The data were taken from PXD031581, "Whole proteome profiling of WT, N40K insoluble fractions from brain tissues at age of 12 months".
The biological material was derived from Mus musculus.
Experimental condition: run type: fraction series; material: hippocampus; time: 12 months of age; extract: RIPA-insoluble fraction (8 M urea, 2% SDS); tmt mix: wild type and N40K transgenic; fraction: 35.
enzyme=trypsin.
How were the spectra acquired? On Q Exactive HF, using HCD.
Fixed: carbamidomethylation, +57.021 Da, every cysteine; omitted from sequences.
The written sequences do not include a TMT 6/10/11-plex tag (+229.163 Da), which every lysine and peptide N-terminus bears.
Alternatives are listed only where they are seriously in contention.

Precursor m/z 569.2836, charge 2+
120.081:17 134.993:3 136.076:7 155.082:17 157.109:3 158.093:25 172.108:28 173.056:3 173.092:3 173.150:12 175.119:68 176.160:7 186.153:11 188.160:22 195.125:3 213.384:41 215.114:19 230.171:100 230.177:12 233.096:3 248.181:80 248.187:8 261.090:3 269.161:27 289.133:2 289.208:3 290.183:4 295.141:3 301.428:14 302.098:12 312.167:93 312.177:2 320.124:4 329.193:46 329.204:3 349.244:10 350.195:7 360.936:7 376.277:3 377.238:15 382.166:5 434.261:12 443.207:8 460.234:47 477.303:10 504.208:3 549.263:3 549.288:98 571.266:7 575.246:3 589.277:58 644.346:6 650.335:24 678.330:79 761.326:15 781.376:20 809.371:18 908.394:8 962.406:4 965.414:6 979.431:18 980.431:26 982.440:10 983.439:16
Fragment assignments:
ion	m/z
imm(F)	120.081
internal-PG	155.082
y1-H2O	157.109
y1-NH3	158.093
internal-GD	173.056
y1	175.119
y2-NH3	215.114
intact tag	230.171
internal-EM-CO	233.096
internal-EM	261.090
y5^2	295.141
internal-GDE	302.098
y3-NH3	312.167
y3	329.193
a1	349.244
b1	377.238
b2	434.261
y4-NH3	443.207
y4	460.234
b3	549.288
y5-H2O	571.266
y5	589.277
a4	650.335
b4	678.330
y7	761.326
a5	781.376
b5	809.371
Likeliest peptide: FGDEMPGR, probability 99%
Modifications: only the fixed ones | Monoisotopic mass: 1136.5487 Da | Explained intensity: 66% | Backbone bonds with an ion: 6 of 7 | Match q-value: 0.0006 | Residues whose order the peaks leave open: P6-G7